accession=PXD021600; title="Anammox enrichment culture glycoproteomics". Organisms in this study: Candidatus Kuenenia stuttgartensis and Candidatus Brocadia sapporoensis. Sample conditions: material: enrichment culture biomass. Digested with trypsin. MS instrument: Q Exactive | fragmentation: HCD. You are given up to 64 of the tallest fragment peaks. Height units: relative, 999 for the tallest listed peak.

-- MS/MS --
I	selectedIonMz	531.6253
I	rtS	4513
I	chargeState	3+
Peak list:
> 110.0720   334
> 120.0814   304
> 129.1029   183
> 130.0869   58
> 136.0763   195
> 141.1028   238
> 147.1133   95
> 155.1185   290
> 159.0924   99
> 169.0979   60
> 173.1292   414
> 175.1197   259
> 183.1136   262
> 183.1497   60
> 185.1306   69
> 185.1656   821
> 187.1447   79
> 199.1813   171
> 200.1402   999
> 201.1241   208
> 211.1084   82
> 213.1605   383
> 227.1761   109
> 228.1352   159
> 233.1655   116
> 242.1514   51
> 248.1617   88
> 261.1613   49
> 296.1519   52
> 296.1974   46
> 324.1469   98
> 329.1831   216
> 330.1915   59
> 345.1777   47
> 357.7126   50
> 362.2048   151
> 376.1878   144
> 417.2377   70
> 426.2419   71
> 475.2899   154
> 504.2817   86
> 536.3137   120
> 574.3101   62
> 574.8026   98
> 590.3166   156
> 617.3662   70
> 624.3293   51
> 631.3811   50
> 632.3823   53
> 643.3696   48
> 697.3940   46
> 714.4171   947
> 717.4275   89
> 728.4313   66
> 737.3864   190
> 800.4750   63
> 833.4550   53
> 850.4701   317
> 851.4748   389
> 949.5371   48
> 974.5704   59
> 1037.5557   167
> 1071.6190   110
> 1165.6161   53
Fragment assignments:
mz,ion
110.0720,imm(H)
159.0924,imm(W)
175.1197,y1
200.1402,a2
211.1084,b2-NH3
228.1352,b2
329.1831,internal-SIQ
357.7126,y6^2+
426.2419,y7^2+
504.2817,y4
574.3101,y9-H2O^2+
574.8026,y9-NH3^2+
617.3662,y5
697.3940,y6-NH3
714.4171,y6
851.4748,y7
1037.5557,y8
1165.6161,y9
Call: NISIQWHPLSLER
Estimated probability: 99%
Chemical formula: C72H113N21O20; Mass error: +4.4 ppm; Explained intensity: 39%; Cleavages seen: 8 of 12
Probable co-eluting peptide: IVLFDLNTK (2+), giving y1 147.1133, b2 213.1605, y2 248.1617, y3 362.2048, y4 475.2899, y5 590.3166, y6 737.3864, y7 850.4701, y8 949.5371